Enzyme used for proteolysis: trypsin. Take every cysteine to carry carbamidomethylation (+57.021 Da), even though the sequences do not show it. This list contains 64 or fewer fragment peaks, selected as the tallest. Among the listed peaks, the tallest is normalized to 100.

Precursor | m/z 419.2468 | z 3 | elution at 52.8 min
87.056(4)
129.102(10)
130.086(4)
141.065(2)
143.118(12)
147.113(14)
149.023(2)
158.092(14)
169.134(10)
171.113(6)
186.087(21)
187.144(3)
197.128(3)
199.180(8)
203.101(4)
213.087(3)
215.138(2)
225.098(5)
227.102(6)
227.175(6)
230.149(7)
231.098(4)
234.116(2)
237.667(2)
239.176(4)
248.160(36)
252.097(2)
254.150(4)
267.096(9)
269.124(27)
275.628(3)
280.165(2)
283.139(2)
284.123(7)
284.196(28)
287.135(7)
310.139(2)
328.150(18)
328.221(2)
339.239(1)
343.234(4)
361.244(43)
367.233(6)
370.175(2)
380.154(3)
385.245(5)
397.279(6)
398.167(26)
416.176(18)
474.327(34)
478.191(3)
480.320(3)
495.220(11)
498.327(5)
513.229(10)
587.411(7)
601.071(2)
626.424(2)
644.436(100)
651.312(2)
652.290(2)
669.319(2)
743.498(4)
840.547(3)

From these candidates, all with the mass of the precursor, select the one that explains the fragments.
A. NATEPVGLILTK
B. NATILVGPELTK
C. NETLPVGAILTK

(A)
Number of matched b and y ions: 14 for A, 5 for B and 5 for C.

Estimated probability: 0.99
Peak labels: y1 = 147.11 | y2 = 248.16 | y3 = 361.24 | y4 = 474.33 | y4^2+ = 237.67 | y5 = 587.41 | y6 = 644.44 | y7 = 743.50 | y8 = 840.55 | b2 = 186.09 | b3 = 287.14 | b4 = 416.18 | b5 = 513.23 | b7 = 669.32 | y1-H2O = 129.10 | y1-NH3 = 130.09 | y2-H2O = 230.15 | y3-H2O = 343.23 | y6-H2O = 626.42 | b3-H2O = 269.12 | b4-H2O = 398.17 | b5-H2O = 495.22 | b7-H2O = 651.31 | b7-NH3 = 652.29 | a1 = 87.06 | a2 = 158.09 | int GL-CO = 143.12 | int PV-CO = 169.13 | int GL = 171.11 | int LT-CO = 187.14 | int PV = 197.13 | int LI-CO = 199.18 | int TE-CO = 203.10 | int TE-H2O = 213.09 | int LT = 215.14 | int EP = 227.10 | int LI = 227.18 | int TE = 231.10 | int PVG = 254.15 | int GLI = 284.20 | int TEP-H2O = 310.14 | int TEP = 328.15 | int ILT = 328.22 | int PVGL = 367.23 | int GLIL = 397.28 | int PVGLI = 480.32